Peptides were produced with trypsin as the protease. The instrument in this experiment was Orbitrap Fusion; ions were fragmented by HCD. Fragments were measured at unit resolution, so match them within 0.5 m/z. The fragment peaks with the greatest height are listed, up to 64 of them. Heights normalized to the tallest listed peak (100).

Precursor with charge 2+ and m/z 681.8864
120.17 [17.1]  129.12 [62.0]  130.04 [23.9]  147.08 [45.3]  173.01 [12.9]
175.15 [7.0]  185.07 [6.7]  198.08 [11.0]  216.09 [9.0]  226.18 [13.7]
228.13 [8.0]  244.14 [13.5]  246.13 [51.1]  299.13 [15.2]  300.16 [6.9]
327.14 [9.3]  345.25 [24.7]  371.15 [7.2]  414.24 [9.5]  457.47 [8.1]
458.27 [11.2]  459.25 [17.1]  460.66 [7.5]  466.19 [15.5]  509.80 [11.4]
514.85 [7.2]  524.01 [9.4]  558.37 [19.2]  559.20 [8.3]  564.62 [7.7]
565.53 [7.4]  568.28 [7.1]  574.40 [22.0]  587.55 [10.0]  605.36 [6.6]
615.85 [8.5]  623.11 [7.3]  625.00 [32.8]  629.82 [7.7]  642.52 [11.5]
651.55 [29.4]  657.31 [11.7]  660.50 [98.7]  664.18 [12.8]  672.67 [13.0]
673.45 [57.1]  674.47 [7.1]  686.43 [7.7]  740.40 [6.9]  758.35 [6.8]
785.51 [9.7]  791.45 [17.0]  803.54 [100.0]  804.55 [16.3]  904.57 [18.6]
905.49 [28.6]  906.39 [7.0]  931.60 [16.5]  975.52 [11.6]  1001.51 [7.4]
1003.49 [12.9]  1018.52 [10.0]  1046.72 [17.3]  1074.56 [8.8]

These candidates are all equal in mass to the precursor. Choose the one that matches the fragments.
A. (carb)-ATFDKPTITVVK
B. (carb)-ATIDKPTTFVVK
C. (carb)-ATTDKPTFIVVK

Candidate C: (carb)-ATTDKPTFIVVK. The b and y ion matches total 12 for A, 11 for B and 19 for C.

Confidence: very likely, 85%
Fragment matches: 147.08 is y1; 246.13 is y2; 345.25 is y3; 458.27 is y4; 605.36 is y5; 803.54 is y7; 931.60 is y8; 1046.72 is y9; 524.01 is y9²⁺; 574.40 is y10²⁺; 625.00 is y11²⁺; 216.09 is b2; 657.31 is b6; 758.35 is b7; 905.49 is b8; 1018.52 is b9; 509.80 is b9²⁺; 129.12 is y1-H2O; 228.13 is y2-H2O; 785.51 is y7-H2O; 457.47 is y8-H2O²⁺; 514.85 is y9-H2O²⁺; 198.08 is b2-H2O; 299.13 is b3-H2O; 414.24 is b4-H2O; 740.40 is b7-H2O; 1001.51 is b9-NH3; 120.17 is imm(F); 804.55 is y7 M+1; 906.39 is b8 M+1